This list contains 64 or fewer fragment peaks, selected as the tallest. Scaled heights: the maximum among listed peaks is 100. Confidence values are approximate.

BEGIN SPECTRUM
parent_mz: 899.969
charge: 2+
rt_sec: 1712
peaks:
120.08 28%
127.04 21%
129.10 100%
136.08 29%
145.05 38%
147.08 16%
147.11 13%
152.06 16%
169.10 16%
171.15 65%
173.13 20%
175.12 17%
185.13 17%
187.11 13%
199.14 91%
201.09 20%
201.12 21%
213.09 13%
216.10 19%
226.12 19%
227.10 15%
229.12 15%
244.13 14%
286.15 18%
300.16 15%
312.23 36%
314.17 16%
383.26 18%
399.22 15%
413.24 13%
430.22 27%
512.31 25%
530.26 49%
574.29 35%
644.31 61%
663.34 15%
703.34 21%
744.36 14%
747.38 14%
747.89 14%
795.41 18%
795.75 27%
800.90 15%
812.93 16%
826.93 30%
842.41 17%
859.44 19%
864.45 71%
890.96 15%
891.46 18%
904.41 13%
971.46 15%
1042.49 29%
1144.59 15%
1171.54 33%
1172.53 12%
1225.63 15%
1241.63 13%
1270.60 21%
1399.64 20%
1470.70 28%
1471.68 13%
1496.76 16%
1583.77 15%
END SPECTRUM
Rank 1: VVIAEVEAEREAAERGA [confident, 99%]
Monoisotopic mass: 1797.9221 Da
Share of listed intensity explained: 58%
Backbone bonds with an ion: 10 of 16
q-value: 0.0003
Residues the ladder does not order: V6-E7, A8-E9, A12-E14, G16-A17
Peak labels:
* 147.08 = y(2) +GA
* 574.29 = y(6)
* 703.34 = y(7) +E
* 859.44 = y(8) +R
* 430.22 = y(8)^2
* 530.26 = y(10)^2 +AE
* 644.31 = y(12)^2 +VE
* 744.36 = y(14)^2 +AE
* 800.90 = y(15)^2 +I
* 199.14 = b(2) +VV
* 312.23 = b(3) +I
* 383.26 = b(4) +A
* 512.31 = b(5) +E
* 1225.63 = b(11)
* 1496.76 = b(14) +AAE
* 826.93 = b(15)^2 +R
* 286.15 = y(3)-17
* 842.41 = y(8)-17
* 971.46 = y(9)-17
* 1042.49 = y(10)-17
* 1171.54 = y(11)-17
* 1270.60 = y(12)-17
* 1399.64 = y(13)-17
* 1470.70 = y(14)-17
* 1583.77 = y(15)-17
* 171.15 = a(2)
* 890.96 = precursor-18^2
* 891.46 = precursor-17^2
* 185.13 = int(IA)
* 201.09 = int(AE)
* 201.12 = int(EV-28)
* 229.12 = int(EV)
* 300.16 = int(AEV)
* 314.17 = int(IAE)
* 413.24 = int(VIAE)

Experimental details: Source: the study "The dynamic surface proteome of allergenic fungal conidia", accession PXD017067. Conditions of this sample: organism: Alternaria alternata; material: resting conidia. The proteins underwent trypsin digestion. Mass spectrometer used: Q Exactive.